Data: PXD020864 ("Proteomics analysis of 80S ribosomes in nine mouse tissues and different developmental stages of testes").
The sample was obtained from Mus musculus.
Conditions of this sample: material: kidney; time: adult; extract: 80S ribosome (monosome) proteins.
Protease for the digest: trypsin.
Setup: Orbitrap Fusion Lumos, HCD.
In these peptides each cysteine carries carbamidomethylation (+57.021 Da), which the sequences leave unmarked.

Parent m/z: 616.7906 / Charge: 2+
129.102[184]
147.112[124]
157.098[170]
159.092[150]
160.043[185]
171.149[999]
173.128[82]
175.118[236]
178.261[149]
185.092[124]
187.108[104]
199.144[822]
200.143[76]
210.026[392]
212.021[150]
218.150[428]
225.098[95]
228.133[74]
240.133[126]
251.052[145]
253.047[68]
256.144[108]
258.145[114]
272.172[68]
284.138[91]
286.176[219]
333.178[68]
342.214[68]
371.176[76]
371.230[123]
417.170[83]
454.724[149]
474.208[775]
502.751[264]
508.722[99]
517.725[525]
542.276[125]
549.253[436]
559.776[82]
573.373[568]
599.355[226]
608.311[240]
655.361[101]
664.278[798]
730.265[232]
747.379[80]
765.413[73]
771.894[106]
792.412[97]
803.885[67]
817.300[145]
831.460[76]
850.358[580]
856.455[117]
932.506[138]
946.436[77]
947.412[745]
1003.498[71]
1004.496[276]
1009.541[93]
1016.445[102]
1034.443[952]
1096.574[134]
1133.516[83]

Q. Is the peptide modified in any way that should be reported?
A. Yes (deamidation on N6).

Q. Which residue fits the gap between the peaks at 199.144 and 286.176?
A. The interval measures 87.032 and matches serine (S), residue mass 87.032.

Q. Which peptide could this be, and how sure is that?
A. VVSPWN[Deamidated]SEDAK, near certain, 99%

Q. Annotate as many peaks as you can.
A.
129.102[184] y1-H2O
147.112[124] y1
157.098[170] internal-SP-CO
159.092[150] Imm-W
160.043[185] unknown
171.149[999] a2
173.128[82] unknown
175.118[236] unknown
178.261[149] unknown
185.092[124] internal-SP
187.108[104] internal-VS
199.144[822] b2
200.143[76] unknown
210.026[392] unknown
212.021[150] unknown
218.150[428] y2
225.098[95] unknown
228.133[74] unknown
240.133[126] unknown
251.052[145] unknown
253.047[68] unknown
256.144[108] internal-PW-CO
258.145[114] unknown
272.172[68] unknown
284.138[91] internal-PW
286.176[219] b3
333.178[68] y3
342.214[68] unknown
371.176[76] unknown
371.230[123] unknown
417.170[83] y7-NH3^2+
454.724[149] unknown
474.208[775] y8^2+
502.751[264] unknown
508.722[99] y9-H2O^2+
517.725[525] y9^2+
542.276[125] unknown
549.253[436] y5
559.776[82] unknown
573.373[568] unknown
599.355[226] unknown
608.311[240] unknown
655.361[101] unknown
664.278[798] y6
730.265[232] internal-PWN[Deamidated]SED
747.379[80] unknown
765.413[73] unknown
771.894[106] unknown
792.412[97] unknown
803.885[67] unknown
817.300[145] unknown
831.460[76] unknown
850.358[580] y7
856.455[117] unknown
932.506[138] unknown
946.436[77] unknown
947.412[745] y8
1003.498[71] unknown
1004.496[276] unknown
1009.541[93] unknown
1016.445[102] unknown
1034.443[952] y9
1096.574[134] unknown
1133.516[83] y10

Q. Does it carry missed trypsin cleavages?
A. None.